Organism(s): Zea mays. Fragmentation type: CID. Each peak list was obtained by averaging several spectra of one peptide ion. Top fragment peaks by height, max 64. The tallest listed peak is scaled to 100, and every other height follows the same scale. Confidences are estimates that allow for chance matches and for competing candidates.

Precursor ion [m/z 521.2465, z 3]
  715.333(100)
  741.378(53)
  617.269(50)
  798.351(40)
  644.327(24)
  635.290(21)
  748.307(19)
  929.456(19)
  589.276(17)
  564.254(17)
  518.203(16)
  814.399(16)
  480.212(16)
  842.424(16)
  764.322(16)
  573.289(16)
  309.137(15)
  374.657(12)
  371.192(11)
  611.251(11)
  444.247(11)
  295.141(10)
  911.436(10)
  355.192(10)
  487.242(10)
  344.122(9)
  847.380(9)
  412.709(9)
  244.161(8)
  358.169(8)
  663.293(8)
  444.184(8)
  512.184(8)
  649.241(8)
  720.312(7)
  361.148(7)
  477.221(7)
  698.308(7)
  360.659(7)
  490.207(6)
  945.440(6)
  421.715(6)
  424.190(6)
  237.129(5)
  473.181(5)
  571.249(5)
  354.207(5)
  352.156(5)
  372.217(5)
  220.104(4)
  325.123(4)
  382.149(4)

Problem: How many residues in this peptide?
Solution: 14 residues.

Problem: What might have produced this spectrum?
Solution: VHN(+0.98)AGHMVPMDQPK - secure, 99%

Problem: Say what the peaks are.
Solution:
- 244.161: y2
- 372.217: y3
- 487.242: y4
- 715.333: y6
- 358.169: y6²⁺
- 814.399: y7
- 945.440: y8
- 663.293: y12²⁺
- 237.129: b2
- 352.156: b3
- 480.212: b5
- 617.269: b6
- 309.137: b6²⁺
- 748.307: b7
- 374.657: b7²⁺
- 847.380: b8
- 424.190: b8²⁺
- 354.207: y3-H2O
- 355.192: y3-NH3
- 698.308: y6-NH3
- 589.276: a6
- 720.312: a7
- 344.122: int. PMD

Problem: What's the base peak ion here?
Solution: Ion y6 is the peak at m/z 715.333: the last 6 residues (PMDQPK), charge 1+.

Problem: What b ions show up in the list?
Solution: b2, b3, b5, b6, b7 and b8.